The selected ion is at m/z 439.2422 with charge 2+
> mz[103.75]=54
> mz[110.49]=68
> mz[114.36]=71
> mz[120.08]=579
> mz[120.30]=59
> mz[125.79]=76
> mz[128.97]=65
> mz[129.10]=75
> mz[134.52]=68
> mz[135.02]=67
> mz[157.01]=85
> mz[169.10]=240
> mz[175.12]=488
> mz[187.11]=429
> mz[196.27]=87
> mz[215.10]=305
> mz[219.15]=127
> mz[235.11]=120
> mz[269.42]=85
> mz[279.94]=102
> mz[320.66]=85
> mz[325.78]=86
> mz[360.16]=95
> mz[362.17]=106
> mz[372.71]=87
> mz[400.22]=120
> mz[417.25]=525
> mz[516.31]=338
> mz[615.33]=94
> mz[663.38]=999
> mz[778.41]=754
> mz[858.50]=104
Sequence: VDFVLER
How sure: firm
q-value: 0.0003; From protein: ABC transporter related (Fjoh_0450, A5FMT5); Position in protein: 118-124; Organism: Flavobacterium johnsoniae
Assignments: imm F at 120.08, y1 at 175.12, a2 at 187.11, b2 at 215.10, b3 at 362.17, y3-NH3 at 400.22, y3 at 417.25, y4 at 516.31, y5 at 663.38, y6 at 778.41

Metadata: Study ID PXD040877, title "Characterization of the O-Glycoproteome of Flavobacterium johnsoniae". Organism(s): Flavobacterium johnsoniae UW101. Sample conditions: strain: UW101; extract: SDS-PAGE gel bands, trypsin digest. Enzyme used for proteolysis: trypsin. Measured on Orbitrap Fusion Lumos.